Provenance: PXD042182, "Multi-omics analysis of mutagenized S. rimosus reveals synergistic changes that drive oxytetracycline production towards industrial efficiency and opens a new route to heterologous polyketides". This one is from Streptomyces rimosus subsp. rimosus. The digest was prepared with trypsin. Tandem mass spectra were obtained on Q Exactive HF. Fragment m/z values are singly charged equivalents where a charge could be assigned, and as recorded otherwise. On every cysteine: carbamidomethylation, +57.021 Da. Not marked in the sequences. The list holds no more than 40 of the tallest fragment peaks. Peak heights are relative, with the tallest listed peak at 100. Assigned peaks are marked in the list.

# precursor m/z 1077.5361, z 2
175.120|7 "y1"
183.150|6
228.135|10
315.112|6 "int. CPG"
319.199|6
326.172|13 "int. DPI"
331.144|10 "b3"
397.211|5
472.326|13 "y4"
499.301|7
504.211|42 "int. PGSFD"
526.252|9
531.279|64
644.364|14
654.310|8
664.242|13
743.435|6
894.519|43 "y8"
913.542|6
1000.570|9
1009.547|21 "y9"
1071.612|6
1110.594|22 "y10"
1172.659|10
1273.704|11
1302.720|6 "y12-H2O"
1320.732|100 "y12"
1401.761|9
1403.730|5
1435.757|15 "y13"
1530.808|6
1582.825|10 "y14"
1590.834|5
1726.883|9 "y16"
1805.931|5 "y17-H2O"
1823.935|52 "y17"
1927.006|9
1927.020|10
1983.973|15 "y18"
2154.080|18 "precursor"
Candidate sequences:
  AVCPGSFDPITN[+0.9840]GHLDIIAR: confident
Theoretical neutral mass: 2153.0575 Da
Precursor mass error: +0.1 ppm
Explained intensity: 63%
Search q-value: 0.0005
Protein match: Phosphopantetheine adenylyltransferase (coaD, A0ABY3YY67)
Location: 14-33
Observed mass: 2153.058 Da
Order not fixed by the main ion series: A1-V2, G5-S6, P9-I10, G13-D16, I17-A19